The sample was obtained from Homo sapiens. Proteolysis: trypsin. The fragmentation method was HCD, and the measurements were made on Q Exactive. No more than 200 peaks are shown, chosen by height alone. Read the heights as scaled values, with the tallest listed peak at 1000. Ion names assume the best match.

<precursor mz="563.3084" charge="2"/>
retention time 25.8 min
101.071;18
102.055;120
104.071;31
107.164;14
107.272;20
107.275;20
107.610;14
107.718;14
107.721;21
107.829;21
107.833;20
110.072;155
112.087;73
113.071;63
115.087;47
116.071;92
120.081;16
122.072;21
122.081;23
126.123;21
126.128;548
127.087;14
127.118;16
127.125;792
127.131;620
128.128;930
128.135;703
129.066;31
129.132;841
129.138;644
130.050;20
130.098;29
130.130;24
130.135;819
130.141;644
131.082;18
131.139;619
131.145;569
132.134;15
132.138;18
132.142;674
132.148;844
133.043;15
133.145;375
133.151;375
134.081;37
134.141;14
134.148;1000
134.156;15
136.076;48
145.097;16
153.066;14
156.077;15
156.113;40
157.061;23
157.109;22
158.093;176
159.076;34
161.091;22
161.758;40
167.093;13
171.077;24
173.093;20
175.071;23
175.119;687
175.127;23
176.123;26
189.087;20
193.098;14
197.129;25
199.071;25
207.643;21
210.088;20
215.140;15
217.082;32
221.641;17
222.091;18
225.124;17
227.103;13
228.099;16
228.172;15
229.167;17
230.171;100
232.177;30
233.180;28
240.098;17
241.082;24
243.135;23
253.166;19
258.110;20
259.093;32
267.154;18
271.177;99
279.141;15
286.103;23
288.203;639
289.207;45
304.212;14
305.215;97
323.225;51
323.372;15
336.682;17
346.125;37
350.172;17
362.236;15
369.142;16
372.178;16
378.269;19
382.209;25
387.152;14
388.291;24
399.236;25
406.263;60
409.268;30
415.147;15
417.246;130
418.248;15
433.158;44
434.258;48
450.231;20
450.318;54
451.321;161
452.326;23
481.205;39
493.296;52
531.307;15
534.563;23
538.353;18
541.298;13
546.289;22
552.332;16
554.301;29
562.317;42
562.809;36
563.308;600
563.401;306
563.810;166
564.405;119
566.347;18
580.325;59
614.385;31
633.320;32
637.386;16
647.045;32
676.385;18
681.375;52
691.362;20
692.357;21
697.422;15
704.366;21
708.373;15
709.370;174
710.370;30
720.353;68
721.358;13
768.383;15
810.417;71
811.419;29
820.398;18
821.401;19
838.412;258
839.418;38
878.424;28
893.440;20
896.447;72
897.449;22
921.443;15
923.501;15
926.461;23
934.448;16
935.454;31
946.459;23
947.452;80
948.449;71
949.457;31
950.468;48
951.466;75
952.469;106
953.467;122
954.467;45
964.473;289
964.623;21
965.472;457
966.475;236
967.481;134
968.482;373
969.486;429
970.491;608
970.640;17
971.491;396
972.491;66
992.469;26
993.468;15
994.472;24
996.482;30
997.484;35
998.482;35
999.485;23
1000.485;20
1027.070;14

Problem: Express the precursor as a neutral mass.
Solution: M = (m/z − 1.00728) × 2 = 1124.602 Da.

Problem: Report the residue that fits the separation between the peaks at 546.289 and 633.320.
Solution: Here the gap is 87.031, a match for serine (S) with its residue mass of 87.032.

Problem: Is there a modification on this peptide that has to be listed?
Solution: Yes. What should be reported: a TMTpro tag on the N-terminus.

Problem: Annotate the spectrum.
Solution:
imm E	102.055
imm R-NH3	112.087
reporter ion	126.123
reporter ion	126.128
reporter ion	127.118
reporter ion	127.125
reporter ion	127.131
reporter ion	128.128
reporter ion	128.135
reporter ion	129.132
reporter ion	129.138
reporter ion	130.130
reporter ion	130.135
reporter ion	130.141
reporter ion	131.139
reporter ion	131.145
reporter ion	132.134
reporter ion	132.138
reporter ion	132.142
reporter ion	132.148
reporter ion	133.145
reporter ion	133.151
reporter ion	134.141
reporter ion	134.148
reporter ion	134.156
y1-H2O	157.109
y1-NH3	158.093
y1	175.119
y1 iso1	176.123
y2-NH3	271.177
y2	288.203
y2 iso1	289.207
intact tag	305.215
SEE internal	346.125
EEL internal	372.178
a1	378.269
y3-H2O	399.236
b1	406.263
y3	417.246
y3 iso1	418.248
SSEE internal	433.158
b2	493.296
y4	546.289
a3	552.332
precursor-H2O^2+	554.301
precursor^2+	563.308
precursor^2+ iso1	563.810
b3	580.325
y5	633.320
a4	681.375
b4-H2O	691.362
b4	709.370
b4 iso1	710.370
y6	720.353
y6 iso1	721.358
a5	810.417
a5 iso1	811.419
b5-H2O	820.398
b5-H2O iso1	821.401
b5	838.412
b5 iso1	839.418

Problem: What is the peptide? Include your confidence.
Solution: (tmtpro)-TSSEELR, 99%

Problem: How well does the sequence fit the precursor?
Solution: Against the calculated m/z of 563.3072, the error is +2.2 ppm.